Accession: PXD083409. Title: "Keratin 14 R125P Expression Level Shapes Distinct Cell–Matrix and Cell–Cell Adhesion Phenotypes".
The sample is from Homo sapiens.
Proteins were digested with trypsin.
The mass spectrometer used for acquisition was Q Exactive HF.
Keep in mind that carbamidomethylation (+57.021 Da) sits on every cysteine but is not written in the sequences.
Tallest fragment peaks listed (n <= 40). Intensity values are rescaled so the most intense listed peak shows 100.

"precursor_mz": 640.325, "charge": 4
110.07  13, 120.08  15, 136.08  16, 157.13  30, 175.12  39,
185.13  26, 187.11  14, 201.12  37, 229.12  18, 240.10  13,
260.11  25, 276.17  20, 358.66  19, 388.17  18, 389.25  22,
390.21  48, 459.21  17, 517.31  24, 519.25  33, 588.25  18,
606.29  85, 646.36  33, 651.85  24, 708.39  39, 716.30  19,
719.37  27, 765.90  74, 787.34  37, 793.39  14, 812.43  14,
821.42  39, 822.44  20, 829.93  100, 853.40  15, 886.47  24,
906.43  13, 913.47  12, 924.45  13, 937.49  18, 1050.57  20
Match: MQQAEQALQDILRDAQISEGASR, 0.99
PTMs: none
Molecular formula: C104H176N34O39S
Monoisotopic mass: 2557.2555 Da
Intensity explained: 71%
Cleavages seen: 15 of 22
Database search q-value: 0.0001
Taxon: Homo sapiens
Precursor neutral mass: 2557.271 Da
Stretches of unproven order: M1-Q2, L12-Q16, G20-S22
Ions assigned:
110.07  13 none, 120.08  15 none, 136.08  16 none, 157.13  30 internal-AL-28, 175.12  39 y1,
185.13  26 internal-AL, 187.11  14 none, 201.12  37 internal-IS, 229.12  18 internal-DI, 240.10  13 none,
260.11  25 b2, 276.17  20 none, 358.66  19 none, 388.17  18 b3, 389.25  22 none,
390.21  48 y4, 459.21  17 b4, 517.31  24 none, 519.25  33 y5, 588.25  18 b5,
606.29  85 y6, 646.36  33 none, 651.85  24 y12^2, 708.39  39 y13^2, 716.30  19 b6,
719.37  27 y7, 765.90  74 y14^2, 787.34  37 b7, 793.39  14 none, 812.43  14 none,
821.42  39 y15-17^2, 822.44  20 none, 829.93  100 y15^2, 853.40  15 none, 886.47  24 y16^2,
906.43  13 none, 913.47  12 y17-17^2, 924.45  13 none, 937.49  18 none, 1050.57  20 none